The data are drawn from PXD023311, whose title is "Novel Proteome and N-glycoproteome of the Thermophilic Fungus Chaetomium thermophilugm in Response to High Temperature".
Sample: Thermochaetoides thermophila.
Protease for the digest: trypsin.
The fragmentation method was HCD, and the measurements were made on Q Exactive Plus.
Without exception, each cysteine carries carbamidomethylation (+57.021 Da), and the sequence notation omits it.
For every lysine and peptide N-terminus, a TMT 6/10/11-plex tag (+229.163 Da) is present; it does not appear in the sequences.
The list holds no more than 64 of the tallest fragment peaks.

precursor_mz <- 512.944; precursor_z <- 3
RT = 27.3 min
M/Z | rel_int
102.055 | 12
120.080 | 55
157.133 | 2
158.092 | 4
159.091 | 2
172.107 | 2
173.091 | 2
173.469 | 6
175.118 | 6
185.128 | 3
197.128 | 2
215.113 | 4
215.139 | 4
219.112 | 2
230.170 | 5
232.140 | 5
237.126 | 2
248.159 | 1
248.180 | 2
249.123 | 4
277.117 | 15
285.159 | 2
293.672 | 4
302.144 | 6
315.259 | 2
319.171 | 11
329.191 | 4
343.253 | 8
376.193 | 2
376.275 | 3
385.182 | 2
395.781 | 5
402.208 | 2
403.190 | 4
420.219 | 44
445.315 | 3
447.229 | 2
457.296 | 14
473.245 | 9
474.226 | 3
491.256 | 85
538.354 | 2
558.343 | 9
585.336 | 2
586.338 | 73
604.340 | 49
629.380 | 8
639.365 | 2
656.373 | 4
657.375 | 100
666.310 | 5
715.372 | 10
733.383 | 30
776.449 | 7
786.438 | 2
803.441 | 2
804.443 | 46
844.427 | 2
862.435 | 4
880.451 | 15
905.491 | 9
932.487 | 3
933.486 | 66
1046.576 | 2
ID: INEAFEIATSGR (prob. 0.99)
Calculated monoisotopic mass: 1535.8147 Da | Matched intensity: 92% | Cleavages seen: 11 of 11 | Organism: Chaetomium thermophilum
Fragment annotation: 657.375 = b4, 491.256 = y5, 586.338 = b3, 933.486 = b6, 120.080 = imm(F), 604.340 = y6, 804.443 = b5, 420.219 = y4, 733.383 = y7, 880.451 = y8, 277.117 = int(FE), 457.296 = b2, 102.055 = imm(E), 319.171 = y3, 715.372 = y7-H2O, 905.491 = a6, 473.245 = y5-H2O, 558.343 = a3, 629.380 = a4, 343.253 = b1, 776.449 = a5, 302.144 = y3-NH3, 175.118 = y1, 230.170 = intact tag, 232.140 = y2, 158.092 = y1-NH3, 249.123 = int(FE-CO), 293.672 = y6-H2O 2+, 862.435 = y8-H2O, 215.113 = y2-NH3, 403.190 = y4-NH3, 185.128 = int(IA), 474.226 = y5-NH3, 402.208 = y4-H2O, 639.365 = b4-H2O, 315.259 = a1, 1046.576 = b7, 173.091 = int(AT), 157.133 = int(IA-CO), 786.438 = b5-H2O, 237.126 = y5-H2O 2+, 219.112 = int(AF)